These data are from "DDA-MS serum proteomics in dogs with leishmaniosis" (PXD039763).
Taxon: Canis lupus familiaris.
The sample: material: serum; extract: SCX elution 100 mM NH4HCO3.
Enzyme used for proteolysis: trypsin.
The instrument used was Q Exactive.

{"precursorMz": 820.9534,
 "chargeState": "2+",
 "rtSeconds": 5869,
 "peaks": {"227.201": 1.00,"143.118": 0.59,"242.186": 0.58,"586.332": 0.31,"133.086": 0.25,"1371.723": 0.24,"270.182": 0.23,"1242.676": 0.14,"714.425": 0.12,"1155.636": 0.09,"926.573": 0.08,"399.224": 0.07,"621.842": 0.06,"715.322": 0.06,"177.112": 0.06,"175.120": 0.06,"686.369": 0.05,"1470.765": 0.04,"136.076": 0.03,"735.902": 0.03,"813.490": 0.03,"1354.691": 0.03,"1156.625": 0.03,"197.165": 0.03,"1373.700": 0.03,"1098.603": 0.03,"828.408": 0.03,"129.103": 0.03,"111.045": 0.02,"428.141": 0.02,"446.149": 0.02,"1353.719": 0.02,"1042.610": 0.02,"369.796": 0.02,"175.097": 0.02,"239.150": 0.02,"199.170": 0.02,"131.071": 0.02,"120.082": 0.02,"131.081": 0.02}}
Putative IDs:
1) [+57.0215]-LVESGGDLVKPGGSLR (80%)
Neutral mass: 1639.892 Da
Peak assignments: a1 (143.118) | y1 (175.120) | a2 (242.186) | b2 (270.182) | b3 (399.224) | y6 (586.332) | y13 2+ (621.842) | y14 2+ (686.369) | y7 (714.425) | b7 (715.322) | y15 2+ (735.902) | y8 (813.490) | b8 (828.408) | y9 (926.573) | y12 (1155.636) | y13 (1242.676) | b14 (1353.719) | y14-NH3 (1354.691) | y14 (1371.723) | y15 (1470.765)